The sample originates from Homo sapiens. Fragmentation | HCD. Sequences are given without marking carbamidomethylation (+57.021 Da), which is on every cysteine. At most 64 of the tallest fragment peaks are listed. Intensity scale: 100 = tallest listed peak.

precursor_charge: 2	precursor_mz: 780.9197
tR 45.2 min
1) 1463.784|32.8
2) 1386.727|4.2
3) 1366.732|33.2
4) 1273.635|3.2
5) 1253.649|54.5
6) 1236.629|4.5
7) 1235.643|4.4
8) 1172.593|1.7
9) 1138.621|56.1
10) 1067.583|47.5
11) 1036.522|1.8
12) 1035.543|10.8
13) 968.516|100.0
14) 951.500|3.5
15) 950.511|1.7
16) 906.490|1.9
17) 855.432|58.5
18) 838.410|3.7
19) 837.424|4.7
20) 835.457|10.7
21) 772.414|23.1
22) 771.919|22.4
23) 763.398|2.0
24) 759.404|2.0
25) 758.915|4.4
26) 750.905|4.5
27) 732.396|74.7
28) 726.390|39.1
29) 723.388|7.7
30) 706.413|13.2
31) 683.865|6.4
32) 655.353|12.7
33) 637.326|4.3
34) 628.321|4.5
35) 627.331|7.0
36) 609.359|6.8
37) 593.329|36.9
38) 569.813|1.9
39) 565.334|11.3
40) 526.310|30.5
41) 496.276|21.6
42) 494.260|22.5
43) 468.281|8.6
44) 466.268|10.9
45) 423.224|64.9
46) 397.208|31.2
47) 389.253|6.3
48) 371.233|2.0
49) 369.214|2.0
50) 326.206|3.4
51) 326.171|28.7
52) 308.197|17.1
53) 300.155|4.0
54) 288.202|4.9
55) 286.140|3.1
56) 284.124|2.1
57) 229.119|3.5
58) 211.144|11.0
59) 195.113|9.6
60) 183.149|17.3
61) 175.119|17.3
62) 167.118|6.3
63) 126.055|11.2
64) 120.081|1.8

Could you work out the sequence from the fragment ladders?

In neutral form, the 2+ precursor at m/z 780.9197 has a mass of 1559.825 Da.

Series: y; read from: C-terminus; start: water plus a proton (19.018):
y1 175.119: +156.101 = R
y2 288.202: +113.083 = L/I
y3 389.253: +101.051 = T
y4 526.310: +137.057 = H
y5 655.353: +129.043 = E
y6 726.390: +71.037 = A
y7 855.432: +129.042 = E
y8 968.516: +113.084 = L/I
y9 1067.583: +99.067 = V
y10 1138.621: +71.038 = A
y11 1253.649: +115.028 = D
y12 1366.732: +113.083 = L/I
y13 1463.784: +97.052 = P
From the final y ion to the full peptide (MH+): 97.05 = P

b ions, from the N-terminus, starting at a proton (1.007):
b2 195.113: +194.106 = tentatively P + P
b3 308.197: +113.084 = L/I
b4 423.224: +115.027 = D
b5 494.260: +71.036 = A
b6 593.329: +99.069 = V
b7 706.413: +113.084 = L/I
b8 835.457: +129.044 = E
b9 906.490: +71.033 = A
b10 1035.543: +129.053 = E
b11 1172.593: +137.050 = H
b12 1273.635: +101.042 = T
b13 1386.727: +113.092 = L/I
Interval from the last b ion to the full peptide (MH+ less H2O): 156.09 = R

PPLDAVIEAEHTLR, calculated mass 1559.831 Da, is the peptide that was matched. Caveat: nothing in these steps tells L from I.

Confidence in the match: very strong
Matched peaks: y1 +R = 175.119, y2 +L = 288.202, y3 +T = 389.253, y4 +H = 526.310, y5 +E = 655.353, y6 +A = 726.390, y7 +E = 855.432, y8 +I = 968.516, y9 +V = 1067.583, y10 +A = 1138.621, y10 2+ = 569.813, y11 +D = 1253.649, y11 2+ = 627.331, y12 +L = 1366.732, y12 2+ = 683.865, y13 +P = 1463.784, y13 2+ = 732.396, b2 +PP = 195.113, b3 +L = 308.197, b4 +D = 423.224, b5 +A = 494.260, b6 +V = 593.329, b7 +I = 706.413, b8 +E = 835.457, b9 +A = 906.490, b10 +E = 1035.543, b11 +H = 1172.593, b12 +T = 1273.635, b12 2+ = 637.326, b13 +L = 1386.727, y7-H2O = 837.424, y7-NH3 = 838.410, y8-H2O = 950.511, y11-H2O = 1235.643, y11-NH3 = 1236.629, y13-H2O 2+ = 723.388, b12-H2O 2+ = 628.321, a2 = 167.118, a5 = 466.268, a6 = 565.334, parent-H2O 2+ = 771.919, parent-NH3 2+ = 772.414, internal PL-CO = 183.149, internal PL = 211.144, internal LD = 229.119, internal DAV = 286.140, internal LDA = 300.155, internal PLD = 326.171, internal PLDA = 397.208, internal PLDAV = 496.276, internal PLDAVI = 609.359